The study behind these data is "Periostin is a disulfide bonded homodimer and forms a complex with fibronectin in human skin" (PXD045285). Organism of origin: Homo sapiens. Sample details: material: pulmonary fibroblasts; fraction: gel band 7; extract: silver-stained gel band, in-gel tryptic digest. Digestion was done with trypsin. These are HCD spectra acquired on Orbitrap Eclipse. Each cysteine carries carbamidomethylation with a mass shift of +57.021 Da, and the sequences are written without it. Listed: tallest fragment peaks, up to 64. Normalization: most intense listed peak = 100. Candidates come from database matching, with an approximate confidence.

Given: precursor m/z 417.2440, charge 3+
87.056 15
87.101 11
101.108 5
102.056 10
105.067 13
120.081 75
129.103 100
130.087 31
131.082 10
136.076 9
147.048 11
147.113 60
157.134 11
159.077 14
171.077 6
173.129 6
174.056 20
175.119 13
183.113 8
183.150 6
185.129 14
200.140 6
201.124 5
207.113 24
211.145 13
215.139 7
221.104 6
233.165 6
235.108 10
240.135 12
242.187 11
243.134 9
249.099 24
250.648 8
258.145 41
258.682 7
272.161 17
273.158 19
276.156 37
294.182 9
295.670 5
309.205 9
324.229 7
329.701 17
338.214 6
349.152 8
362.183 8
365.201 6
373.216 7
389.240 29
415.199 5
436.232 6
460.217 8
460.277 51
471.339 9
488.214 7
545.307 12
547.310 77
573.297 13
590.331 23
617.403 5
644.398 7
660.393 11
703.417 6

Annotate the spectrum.
87.056: imm N
101.108: imm K
102.056: imm E
120.081: imm F
129.103: y1-H2O
130.087: y1-NH3
131.082: int. SA-CO
147.113: y1
157.134: int. AL-CO
159.077: int. SA
173.129: int. LS-CO
183.113: int. LS-H2O
185.129: int. AL
201.124: int. LS
207.113: int. SF-CO
215.139: int. LE-CO
235.108: int. SF
242.187: b2
243.134: int. LE
258.145: y2-H2O
272.161: int. LSA
276.156: y2
295.670: b5++
349.152: int. SFN
389.240: y3
460.277: y4
547.310: y5
590.331: b5
660.393: y6
703.417: b6

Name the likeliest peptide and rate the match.
LKSFNLSALEK (0.99)

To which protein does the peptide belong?
Acylamino-acid-releasing enzyme (APEH, P13798), residues 130 to 140.

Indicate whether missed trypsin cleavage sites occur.
1 skipped, after K2.

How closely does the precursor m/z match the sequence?
The m/z should be 417.2432 in theory, so the error is +1.9 ppm.